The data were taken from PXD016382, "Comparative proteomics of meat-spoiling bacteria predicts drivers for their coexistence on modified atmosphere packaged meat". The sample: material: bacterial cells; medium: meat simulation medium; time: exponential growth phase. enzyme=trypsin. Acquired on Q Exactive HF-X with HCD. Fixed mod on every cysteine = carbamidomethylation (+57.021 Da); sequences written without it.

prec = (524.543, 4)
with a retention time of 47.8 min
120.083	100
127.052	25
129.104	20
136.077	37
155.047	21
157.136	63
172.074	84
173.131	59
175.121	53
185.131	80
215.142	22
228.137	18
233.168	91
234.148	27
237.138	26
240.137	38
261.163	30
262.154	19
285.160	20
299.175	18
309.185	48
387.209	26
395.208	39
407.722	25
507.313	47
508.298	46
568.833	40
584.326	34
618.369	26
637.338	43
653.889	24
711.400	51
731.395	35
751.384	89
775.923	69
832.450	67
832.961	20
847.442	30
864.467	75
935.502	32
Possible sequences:
* GNIFIEDAVAEHNKPLISK (99%)
Mods: none | Elemental formula: C94H151N25O29 | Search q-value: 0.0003 | Source protein: UDP-N-acetylglucosamine 1-carboxyvinyltransferase (murA, A0AAW9JLJ6) | Protein positions: 250-268 | Observed mass: 2094.143 Da | Residues the ladder does not order: G1-N2, F4-I5, A10-I17, S18-K19
Assigned peaks: 234.148 (y2), 568.833 (y10(2+)), 618.369 (y11(2+)), 653.889 (y12(2+)), 711.400 (y13(2+)), 775.923 (y14(2+)), 172.074 (b2), 285.160 (b3), 129.104 (y1-H2O), 155.047 (b2-NH3), 120.083 (imm. F)
Further peaks fit a co-eluting peptide: LALNELYGR/2 at m/z 524.80, with 175.121 (y1), 185.131 (b2), 395.208 (y3), 508.298 (y4), 637.338 (y5), 751.384 (y6), 864.467 (y7), 935.502 (y8)